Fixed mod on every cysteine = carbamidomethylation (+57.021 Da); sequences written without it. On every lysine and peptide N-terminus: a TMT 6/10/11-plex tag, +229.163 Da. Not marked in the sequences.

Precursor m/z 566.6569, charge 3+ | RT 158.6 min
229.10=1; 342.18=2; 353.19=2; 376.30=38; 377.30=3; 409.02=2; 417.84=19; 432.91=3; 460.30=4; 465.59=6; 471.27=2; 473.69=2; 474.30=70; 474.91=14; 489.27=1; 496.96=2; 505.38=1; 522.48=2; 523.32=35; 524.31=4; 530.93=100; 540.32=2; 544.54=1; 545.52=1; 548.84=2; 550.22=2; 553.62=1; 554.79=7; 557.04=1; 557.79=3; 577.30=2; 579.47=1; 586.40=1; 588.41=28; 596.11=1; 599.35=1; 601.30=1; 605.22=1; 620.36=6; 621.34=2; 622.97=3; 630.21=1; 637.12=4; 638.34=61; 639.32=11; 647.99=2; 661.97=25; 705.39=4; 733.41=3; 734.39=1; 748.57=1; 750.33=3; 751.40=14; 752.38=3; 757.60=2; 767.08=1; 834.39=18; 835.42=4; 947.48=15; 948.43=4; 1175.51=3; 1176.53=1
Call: TM[+15.9949]VQELLDFK
Certainty: 0.99
Formula: C71[13C]8H130N14[15N]2O22S | Error: +0.8 ppm | Backbone bonds with an ion: 7 of 9 | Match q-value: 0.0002 | Source protein: Cullin-4B (CUL4B, Q13620) | Location: 514-523 | Organism: Homo sapiens | Observed mass: 1696.949 Da | Order not shown by the fragments: T1-V3
Labelled peaks: 530.93 is b7^2, 474.30 is b6^2, 638.34 is y3, 376.30 is y1, 523.32 is y2, 588.41 is b8^2, 661.97 is b9^2, 417.84 is b5^2, 834.39 is b5, 947.48 is b6, 751.40 is y4, 639.32 is y3 isotope, 620.36 is y3-18, 524.31 is y2 isotope, 705.39 is b4, 835.42 is b5 isotope, 460.30 is b2-18, 948.43 is b6 isotope, 733.41 is y4-18, 752.38 is y4 isotope, 1175.51 is b8, 432.91 is y5^2, 377.30 is y1 isotope, 577.30 is b3, 621.34 is y3-18 isotope, 734.39 is y4-18 isotope, 1176.53 is b8 isotope

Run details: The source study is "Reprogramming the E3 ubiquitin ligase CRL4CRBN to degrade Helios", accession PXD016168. The sample originates from Homo sapiens. Sample details: run type: fraction series; strain: Jurkat; material: cells; health: T-cell acute lymphoblastic leukemia cell line; time: 4 hours; tmt channels: vehicle (DMSO) x3, ALV1 1 µM, ALV2 1 µM; fraction: 4. Cleavage enzyme: trypsin. Run on Orbitrap Fusion Lumos, fragmented with CID. Low-resolution MS/MS; allow 0.5 m/z on fragment masses.